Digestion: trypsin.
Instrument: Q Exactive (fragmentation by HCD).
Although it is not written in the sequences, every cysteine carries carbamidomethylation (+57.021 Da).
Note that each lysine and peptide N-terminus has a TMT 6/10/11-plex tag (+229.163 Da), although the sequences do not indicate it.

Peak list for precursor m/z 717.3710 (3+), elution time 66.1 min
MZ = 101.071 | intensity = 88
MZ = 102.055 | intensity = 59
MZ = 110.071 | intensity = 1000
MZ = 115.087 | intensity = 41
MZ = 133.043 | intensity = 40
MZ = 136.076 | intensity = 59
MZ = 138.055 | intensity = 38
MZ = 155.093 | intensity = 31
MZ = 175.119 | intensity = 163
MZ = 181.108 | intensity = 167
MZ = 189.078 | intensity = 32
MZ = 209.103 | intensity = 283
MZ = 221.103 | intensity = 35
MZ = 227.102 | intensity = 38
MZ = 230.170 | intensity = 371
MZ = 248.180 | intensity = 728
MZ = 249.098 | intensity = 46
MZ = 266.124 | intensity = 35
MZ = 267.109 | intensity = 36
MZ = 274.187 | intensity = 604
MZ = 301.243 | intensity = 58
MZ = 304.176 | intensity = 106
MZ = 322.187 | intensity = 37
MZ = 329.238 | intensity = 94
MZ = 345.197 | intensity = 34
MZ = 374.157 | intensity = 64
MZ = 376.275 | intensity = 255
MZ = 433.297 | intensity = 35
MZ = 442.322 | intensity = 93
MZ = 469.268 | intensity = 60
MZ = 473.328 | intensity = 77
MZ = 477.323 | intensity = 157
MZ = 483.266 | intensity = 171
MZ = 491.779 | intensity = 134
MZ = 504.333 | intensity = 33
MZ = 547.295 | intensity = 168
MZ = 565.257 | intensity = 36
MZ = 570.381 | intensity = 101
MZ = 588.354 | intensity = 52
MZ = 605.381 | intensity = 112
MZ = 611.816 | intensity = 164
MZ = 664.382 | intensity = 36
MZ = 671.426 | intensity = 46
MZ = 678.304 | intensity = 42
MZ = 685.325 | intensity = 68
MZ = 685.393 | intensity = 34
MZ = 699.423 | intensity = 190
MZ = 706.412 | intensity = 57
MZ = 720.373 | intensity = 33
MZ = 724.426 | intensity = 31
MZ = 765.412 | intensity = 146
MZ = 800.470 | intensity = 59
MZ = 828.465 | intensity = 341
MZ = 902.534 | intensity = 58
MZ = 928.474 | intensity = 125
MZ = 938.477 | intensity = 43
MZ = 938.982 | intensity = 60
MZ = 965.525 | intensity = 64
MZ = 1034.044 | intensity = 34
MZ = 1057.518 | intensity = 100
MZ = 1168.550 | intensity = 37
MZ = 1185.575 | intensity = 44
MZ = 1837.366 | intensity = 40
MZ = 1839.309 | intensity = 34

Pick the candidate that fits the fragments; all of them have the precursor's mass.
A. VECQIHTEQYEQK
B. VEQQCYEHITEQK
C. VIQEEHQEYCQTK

The peptide is VIQEEHQEYCQTK (C). Matches among the b and y ions: 3 for A, 3 for B and 16 for C.

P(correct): 99%
Peak identities: H immonium at 110.071 | intact tag at 230.170 | b5 at 828.465 | y1 at 376.275 | b4 at 699.423 | b6 2+ at 483.266 | b7 2+ at 547.295 | b8 2+ at 611.816 | y2 at 477.323 | y4 at 765.412 | y5 at 928.474 | y3 at 605.381 | b3 at 570.381 | y6 at 1057.518 | b1 at 329.238 | b2 at 442.322 | Q immonium at 101.071 | b6 at 965.525 | a5 at 800.470 | Y immonium at 136.076 | E immonium at 102.055 | a1 at 301.243 | y3-NH3 at 588.354 | a4 at 671.426 | int. EH-H2O at 249.098 | y7 at 1185.575 | C(cam) immonium at 133.043 | y7-NH3 at 1168.550 | int. EH at 267.109 | int. HQ at 266.124